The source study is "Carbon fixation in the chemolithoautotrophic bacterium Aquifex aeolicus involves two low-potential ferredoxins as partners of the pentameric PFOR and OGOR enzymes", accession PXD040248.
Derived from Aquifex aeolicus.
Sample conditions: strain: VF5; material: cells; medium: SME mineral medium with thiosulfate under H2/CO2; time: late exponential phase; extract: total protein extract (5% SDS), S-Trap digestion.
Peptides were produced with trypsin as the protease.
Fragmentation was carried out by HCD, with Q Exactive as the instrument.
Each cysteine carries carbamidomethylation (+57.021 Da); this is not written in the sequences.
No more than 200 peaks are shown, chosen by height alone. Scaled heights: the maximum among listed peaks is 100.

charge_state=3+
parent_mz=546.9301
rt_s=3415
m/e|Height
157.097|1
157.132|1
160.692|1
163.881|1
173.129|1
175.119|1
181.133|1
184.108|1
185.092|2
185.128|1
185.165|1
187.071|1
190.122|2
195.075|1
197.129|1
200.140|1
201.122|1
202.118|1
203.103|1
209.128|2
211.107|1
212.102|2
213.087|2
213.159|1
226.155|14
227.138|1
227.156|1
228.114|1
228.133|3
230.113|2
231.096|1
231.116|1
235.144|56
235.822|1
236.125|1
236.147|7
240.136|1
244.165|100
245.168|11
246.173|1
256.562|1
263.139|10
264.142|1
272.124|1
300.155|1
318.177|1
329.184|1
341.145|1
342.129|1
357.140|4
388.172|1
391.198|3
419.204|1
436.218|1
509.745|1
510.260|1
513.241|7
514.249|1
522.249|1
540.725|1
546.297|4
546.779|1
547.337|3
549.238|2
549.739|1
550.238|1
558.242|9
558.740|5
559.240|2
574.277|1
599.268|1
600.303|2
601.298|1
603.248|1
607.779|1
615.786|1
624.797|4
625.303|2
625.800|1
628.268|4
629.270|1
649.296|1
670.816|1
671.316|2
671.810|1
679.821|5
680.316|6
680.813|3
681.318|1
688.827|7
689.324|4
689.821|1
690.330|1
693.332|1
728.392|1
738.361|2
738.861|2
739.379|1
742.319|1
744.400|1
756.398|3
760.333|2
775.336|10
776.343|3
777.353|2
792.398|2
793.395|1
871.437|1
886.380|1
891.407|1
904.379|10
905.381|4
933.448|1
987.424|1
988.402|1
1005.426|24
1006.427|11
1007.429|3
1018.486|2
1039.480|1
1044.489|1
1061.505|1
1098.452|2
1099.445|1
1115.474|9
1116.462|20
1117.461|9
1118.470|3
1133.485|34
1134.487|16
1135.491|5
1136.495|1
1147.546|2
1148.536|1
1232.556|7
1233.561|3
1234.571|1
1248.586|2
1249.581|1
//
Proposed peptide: YVQTEFDRPGSDPK
Certainty: almost certain, 99%
Modifications: none | Formula: C72H107N19O25 | Precursor mass error: -0.0 ppm | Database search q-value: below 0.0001 | From protein: Porin (aq_1862, O67714) | Location: 321-334 | Organism: Aquifex aeolicus | Precursor neutral mass: 1637.768 Da | Order not fixed by the main ion series: P9-D12, P13-K14
Assigned peaks:
244.165 y2
600.303 y6
756.398 y7
436.218 y8++
1018.486 y9
1147.546 y10
574.277 y10++
1248.586 y11
624.797 y11++
688.827 y12++
738.361 y13++
263.139 b2
391.198 b3
1039.480 b8
226.155 y2-H2O
227.138 y2-NH3
739.379 y7-NH3
615.786 y11-H2O++
679.821 y12-H2O++
680.316 y12-NH3++
235.144 a2
185.092 int(DP-CO)
200.140 int(VQ-CO)
202.118 int(QT-CO)
203.103 int(TE-CO)
212.102 int(QT-H2O)
213.087 int(DP)
228.133 int(VQ)
230.113 int(QT)
231.096 int(TE)
329.184 int(VQT)
357.140 int(PGSD)
419.204 int(FDR)
227.156 y2-H2O isotope
231.116 int(QT) isotope
236.147 a2 isotope
245.168 y2 isotope
246.173 y2 2nd isotope
264.142 b2 isotope
625.303 y11++ isotope
625.800 y11++ 2nd isotope
680.813 y12-NH3++ isotope
681.318 y12-NH3++ 2nd isotope
689.324 y12++ isotope
689.821 y12++ 2nd isotope
738.861 y13++ isotope
1249.581 y11 isotope